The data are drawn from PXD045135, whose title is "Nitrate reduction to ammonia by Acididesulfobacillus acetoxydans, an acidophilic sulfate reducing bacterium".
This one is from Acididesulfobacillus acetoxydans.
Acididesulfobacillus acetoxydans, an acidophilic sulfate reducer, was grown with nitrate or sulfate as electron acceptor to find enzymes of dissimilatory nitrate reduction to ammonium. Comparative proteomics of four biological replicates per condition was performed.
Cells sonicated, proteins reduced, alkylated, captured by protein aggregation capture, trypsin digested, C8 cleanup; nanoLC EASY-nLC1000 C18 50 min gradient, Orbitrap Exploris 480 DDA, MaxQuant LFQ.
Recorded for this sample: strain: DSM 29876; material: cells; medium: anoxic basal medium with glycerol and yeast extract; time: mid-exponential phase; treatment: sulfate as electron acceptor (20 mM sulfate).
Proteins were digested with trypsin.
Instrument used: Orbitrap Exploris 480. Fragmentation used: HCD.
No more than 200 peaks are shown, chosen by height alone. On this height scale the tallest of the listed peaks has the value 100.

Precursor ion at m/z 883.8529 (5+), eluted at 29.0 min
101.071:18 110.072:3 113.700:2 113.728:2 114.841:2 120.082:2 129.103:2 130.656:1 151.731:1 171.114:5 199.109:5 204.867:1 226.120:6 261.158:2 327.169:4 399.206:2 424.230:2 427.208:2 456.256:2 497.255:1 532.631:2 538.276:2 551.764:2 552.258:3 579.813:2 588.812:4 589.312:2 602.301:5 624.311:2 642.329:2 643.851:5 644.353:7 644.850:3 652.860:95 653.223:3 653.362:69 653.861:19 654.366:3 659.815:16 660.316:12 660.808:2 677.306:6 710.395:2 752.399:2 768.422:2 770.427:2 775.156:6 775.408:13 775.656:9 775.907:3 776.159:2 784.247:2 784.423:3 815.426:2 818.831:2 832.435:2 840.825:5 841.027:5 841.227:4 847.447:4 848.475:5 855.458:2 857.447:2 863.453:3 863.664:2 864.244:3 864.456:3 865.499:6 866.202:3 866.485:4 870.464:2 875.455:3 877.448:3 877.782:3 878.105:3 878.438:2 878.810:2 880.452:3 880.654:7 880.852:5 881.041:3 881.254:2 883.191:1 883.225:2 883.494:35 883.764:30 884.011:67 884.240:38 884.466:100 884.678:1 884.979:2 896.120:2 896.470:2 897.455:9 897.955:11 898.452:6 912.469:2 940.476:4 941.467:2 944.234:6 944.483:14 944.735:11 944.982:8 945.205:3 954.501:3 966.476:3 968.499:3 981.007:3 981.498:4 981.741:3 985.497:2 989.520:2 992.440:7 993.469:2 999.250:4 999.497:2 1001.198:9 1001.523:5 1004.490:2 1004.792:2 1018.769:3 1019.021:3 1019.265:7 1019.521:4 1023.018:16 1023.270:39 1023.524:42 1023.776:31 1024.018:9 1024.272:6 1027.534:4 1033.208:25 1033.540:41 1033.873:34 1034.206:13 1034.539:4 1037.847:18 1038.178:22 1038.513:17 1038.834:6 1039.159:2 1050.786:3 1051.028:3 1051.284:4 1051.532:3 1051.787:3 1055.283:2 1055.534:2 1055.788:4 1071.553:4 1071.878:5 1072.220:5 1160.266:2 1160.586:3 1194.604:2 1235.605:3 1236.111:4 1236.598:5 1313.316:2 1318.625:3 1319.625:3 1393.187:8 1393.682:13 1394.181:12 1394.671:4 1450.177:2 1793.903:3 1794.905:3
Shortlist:
  TPQPAFPAQHQDPPGLESLMNPRPLFEDPGYRGSGKLQNK - tentative
Fragment ions:
101.071: Imm-Q
110.072: Imm-H
120.082: Imm-F
129.103: y1-H2O
171.114: a2
199.109: b2
261.158: y2
327.169: b3
538.276: b10²⁺
602.301: b11²⁺
624.311: b6-H2O
642.329: b6
643.851: y12-H2O²⁺
644.353: y12-NH3²⁺
644.850: y12-NH3²⁺+i
652.860: y12²⁺
653.362: y12²⁺+i
653.861: y12²⁺+2i
654.366: y12²⁺+3i
659.815: b12²⁺
660.316: b12²⁺+i
677.306: internal PAQHQD
880.452: parent-NH3⁵⁺
880.654: parent-NH3⁵⁺+i
880.852: parent-NH3⁵⁺+2i
896.470: y16-NH3²⁺
944.483: y17-H2O²⁺
944.982: y17-H2O²⁺+i
968.499: y26³⁺
999.497: b27³⁺
1033.208: y28³⁺
1033.540: y28³⁺+i
1033.873: y28³⁺+2i
1034.206: y28³⁺+3i
1037.847: b28³⁺
1038.178: b28³⁺+i
1038.513: b28³⁺+2i
1071.553: y29³⁺
1071.878: y29³⁺+i
1072.220: y29³⁺+2i
1318.625: b12
1319.625: b12+i